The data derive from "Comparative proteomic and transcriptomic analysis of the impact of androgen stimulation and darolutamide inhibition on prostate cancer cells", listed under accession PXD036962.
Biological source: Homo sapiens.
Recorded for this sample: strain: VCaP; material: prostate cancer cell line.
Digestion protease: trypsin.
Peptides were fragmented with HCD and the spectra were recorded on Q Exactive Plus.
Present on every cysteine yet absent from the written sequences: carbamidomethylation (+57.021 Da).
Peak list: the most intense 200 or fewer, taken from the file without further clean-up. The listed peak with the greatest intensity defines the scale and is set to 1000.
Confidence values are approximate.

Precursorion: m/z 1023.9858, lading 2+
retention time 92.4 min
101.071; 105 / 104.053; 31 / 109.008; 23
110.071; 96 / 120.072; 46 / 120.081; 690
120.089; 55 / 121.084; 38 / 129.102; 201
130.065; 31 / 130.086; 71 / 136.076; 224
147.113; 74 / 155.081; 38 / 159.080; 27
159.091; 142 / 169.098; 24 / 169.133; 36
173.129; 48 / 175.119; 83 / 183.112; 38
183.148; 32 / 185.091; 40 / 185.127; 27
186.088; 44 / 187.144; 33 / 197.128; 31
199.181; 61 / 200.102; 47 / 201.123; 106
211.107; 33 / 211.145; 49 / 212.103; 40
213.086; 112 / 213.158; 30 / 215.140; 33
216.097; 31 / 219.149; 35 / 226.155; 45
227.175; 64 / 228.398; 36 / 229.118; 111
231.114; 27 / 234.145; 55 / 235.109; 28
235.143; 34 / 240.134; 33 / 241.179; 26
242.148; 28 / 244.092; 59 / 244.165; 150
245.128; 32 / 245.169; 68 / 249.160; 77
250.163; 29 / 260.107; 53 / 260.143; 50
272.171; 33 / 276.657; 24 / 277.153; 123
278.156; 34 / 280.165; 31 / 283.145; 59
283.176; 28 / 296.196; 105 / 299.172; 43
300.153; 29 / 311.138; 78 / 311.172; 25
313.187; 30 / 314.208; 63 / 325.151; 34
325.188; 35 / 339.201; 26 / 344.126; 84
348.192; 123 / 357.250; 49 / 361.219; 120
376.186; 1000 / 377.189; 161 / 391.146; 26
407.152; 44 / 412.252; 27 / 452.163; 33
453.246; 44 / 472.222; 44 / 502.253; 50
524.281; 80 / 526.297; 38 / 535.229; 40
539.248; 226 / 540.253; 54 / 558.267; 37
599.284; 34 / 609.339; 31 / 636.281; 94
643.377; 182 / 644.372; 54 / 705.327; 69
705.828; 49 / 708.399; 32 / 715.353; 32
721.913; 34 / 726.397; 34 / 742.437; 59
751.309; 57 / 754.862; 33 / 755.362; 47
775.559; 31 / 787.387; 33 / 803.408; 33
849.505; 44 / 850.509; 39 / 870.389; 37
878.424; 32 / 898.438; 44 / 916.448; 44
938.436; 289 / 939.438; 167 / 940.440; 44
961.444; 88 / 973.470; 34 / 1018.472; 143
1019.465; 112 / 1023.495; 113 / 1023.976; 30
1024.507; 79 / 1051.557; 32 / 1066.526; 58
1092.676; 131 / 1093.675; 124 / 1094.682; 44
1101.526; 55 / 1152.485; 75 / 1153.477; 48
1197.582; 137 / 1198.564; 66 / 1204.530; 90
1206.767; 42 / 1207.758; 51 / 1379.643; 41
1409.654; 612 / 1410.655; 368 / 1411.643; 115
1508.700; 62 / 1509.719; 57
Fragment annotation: 175.12 y1 +R | 361.22 y3 +VS | 938.44 y8 | 1066.53 y9 +K | 1197.58 y10 +M | 599.28 y10²⁺ | 1409.65 y12 +PD | 705.33 y12²⁺ | 1508.70 y13 +V | 754.86 y13²⁺ | 229.12 b2 +(+27.99)-SI | 376.19 b3 +F | 539.25 b4 +Y | 245.13 y2-NH3 | 211.11 b2-H2O | 201.12 a2 | 348.19 a3 | 169.13 int. VP-CO | 185.09 int. PS | 197.13 int. VP | 213.09 int. PD | 226.16 int. KP | 260.14 int. MK | 283.15 int. FY-CO | 311.14 int. FY | 313.19 int. KPS | 344.13 int. PDM | 472.22 int. PDMK | 104.05 immonium M | 120.08 immonium F | 136.08 immonium Y | 121.08 immonium F iso1 | 377.19 b3 iso1 | 540.25 b4 iso1 | 705.83 y12²⁺ iso1 | 755.36 y13²⁺ iso1 | 939.44 y8 iso1 | 940.44 y8 iso2 | 1410.66 y12 iso1
Best candidate: (+27.99)-SIFYVPDMKPSMFDVSR
ID confidence: 85%
Competing matches: -
PTMs: formylation on the N-terminus
Molecular formula: C93H139N21O27S2
Error: -1.0 ppm
Explained intensity: 49%
Protein: Heat shock protein 75 kDa, mitochondrial (TRAP1, Q12931)
Position in protein: 341-357
Species: Homo sapiens
Observed mass: 2045.957 Da
Order taken from the database: S1-I2, P6-D7, P10-D14, V15-S16